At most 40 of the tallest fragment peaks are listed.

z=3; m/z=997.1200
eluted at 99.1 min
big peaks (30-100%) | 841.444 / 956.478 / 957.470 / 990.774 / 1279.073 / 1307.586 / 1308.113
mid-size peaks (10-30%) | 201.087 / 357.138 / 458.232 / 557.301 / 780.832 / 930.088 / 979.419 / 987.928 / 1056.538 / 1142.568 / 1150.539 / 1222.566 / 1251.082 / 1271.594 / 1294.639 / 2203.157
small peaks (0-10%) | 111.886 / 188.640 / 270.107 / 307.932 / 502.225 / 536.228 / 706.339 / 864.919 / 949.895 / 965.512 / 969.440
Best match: EASSGGGGSSSN(+0.98)FHINVEESVDGQVVSSHK
ID confidence: 45%
Other possibilities: EASSGGGGSSSNFHIN(+0.98)VEESVDGQVVSSHK (45%)
Same sequence; the site is what is uncertain.
Source protein: Keratin, type I cytoskeletal 15 (KRT15, P19012); Observed mass: 2988.338 Da
Identified fragments (first sequence):
y4	458.23
y5	557.30
y8	841.44
y9	956.48
y11	1142.57
y21^2	1150.54
y23^2	1222.57
y24^2	1251.08
y26^2	1308.11
b2	201.09
b3-H2O	270.11
b4-H2O	357.14

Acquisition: The sample material stems from Homo sapiens. Cleavage enzyme: trypsin. For these spectra the fragmentation method was HCD.